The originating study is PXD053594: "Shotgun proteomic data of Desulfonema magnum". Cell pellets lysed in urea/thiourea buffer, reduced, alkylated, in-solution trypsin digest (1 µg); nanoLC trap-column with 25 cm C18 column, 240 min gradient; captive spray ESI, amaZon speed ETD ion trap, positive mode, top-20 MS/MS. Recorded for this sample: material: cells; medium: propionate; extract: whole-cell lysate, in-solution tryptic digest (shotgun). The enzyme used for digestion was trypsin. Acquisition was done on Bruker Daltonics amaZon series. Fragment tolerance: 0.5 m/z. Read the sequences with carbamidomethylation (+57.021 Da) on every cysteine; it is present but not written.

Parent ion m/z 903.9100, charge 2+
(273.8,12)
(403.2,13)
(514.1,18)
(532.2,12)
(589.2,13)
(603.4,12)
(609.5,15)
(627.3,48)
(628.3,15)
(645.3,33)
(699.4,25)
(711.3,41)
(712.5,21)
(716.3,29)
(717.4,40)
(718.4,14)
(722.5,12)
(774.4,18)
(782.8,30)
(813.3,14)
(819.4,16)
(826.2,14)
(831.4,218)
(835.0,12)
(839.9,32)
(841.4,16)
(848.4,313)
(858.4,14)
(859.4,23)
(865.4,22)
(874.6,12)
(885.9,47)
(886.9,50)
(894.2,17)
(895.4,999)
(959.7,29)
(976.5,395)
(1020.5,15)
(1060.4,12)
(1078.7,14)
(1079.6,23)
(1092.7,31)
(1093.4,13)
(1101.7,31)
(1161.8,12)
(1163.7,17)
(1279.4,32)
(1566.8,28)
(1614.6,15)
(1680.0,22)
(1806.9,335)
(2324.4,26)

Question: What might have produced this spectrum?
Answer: EICEIADKHCGGYVR
Certainty: 99%

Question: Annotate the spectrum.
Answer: 711.3 is y6, 848.4 is y7, 976.5 is y8, 782.8 is y13 2+, 839.9 is y14 2+, 403.2 is b3, 532.2 is b4, 645.3 is b5, 716.3 is b6, 831.4 is b7, 627.3 is b5-H2O, 699.4 is b6-NH3, 813.3 is b7-H2O, 1079.6 is b9-NH3, 628.3 is b5-H2O isotope